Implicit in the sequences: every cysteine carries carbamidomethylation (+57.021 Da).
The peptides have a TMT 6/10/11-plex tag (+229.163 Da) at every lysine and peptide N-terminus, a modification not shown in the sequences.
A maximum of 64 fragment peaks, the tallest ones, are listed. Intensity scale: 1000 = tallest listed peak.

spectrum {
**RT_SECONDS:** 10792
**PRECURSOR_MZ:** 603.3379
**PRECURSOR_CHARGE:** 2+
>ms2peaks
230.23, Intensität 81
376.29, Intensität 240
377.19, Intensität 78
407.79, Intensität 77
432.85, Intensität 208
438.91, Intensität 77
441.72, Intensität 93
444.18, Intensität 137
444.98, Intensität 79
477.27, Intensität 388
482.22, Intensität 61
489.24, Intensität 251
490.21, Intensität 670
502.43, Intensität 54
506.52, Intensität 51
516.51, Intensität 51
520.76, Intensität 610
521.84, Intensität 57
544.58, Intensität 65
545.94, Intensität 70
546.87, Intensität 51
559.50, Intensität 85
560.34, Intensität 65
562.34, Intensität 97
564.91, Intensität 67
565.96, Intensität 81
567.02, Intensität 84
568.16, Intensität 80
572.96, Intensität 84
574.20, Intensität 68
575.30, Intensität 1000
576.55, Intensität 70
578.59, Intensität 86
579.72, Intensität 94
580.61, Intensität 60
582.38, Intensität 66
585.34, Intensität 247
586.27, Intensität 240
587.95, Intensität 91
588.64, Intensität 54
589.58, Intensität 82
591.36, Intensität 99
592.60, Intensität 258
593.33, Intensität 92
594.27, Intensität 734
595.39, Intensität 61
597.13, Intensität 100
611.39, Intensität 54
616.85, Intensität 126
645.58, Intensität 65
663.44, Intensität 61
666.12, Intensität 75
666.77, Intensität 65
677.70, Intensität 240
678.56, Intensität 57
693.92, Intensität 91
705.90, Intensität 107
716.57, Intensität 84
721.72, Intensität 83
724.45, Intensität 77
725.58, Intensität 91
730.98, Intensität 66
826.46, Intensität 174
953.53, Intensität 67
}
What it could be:
1) NPAVLSAASF [low]
Peak identities:
m/z 482.22: y5
m/z 593.33: b4-18
m/z 594.27: prec-18(2+)
m/z 611.39: b4
m/z 724.45: b5
m/z 953.53: b8

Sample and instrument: Sampled organism(s): Rattus norvegicus. Liver homogenised, or plasma depleted of six abundant proteins; SDS denaturation, TCEP/iodoacetamide, acetone precipitation, trypsin/LysC digest, TMT labelling, high-pH reversed-phase fractionation into 8 fractions; nanoLC C18 75 cm, Orbitrap Fusion Lumos SPS-MS3. Experimental condition: strain: Han Wistar (RjHan:WI); time: 12 weeks on diet; diet: CDAA and CSAA animals mixed in one TMT plex. The protease here was trypsin. Acquisition details: instrument Orbitrap Fusion Lumos, fragmentation CID. Expect fragment mass errors of up to 0.5 m/z.